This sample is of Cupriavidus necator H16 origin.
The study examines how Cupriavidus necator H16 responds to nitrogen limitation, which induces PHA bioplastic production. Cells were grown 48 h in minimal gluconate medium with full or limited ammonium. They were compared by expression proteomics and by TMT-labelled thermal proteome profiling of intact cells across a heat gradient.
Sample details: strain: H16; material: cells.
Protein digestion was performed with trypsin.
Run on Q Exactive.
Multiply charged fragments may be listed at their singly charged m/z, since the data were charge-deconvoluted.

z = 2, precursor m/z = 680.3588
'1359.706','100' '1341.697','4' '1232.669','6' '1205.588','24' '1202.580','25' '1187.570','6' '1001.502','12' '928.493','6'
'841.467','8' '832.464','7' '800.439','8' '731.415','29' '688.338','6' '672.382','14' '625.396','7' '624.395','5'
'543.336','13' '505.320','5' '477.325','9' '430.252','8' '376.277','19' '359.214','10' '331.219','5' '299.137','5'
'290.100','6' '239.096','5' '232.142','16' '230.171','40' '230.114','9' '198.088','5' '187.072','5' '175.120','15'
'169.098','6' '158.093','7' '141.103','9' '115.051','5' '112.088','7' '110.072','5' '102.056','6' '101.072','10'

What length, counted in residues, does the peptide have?
Residue count: 10.

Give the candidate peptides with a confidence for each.
(tmt)-EALQ(deam)QQAEGR, almost certain

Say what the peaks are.
immonium Q 101.072
immonium E 102.056
immonium R-NH3 112.088
y1-NH3 158.093
y1 175.120
cleaved tag 230.171
y2 232.142
a1 331.219
b1 359.214
b2 430.252
b3 543.336
b4 672.382
y6 688.338
b5 800.439
b6 928.493
y9 1001.502
precursor 1359.706

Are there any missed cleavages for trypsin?
Missed sites: 0.

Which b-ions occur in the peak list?
b1, b2, b3, b4, b5 and b6.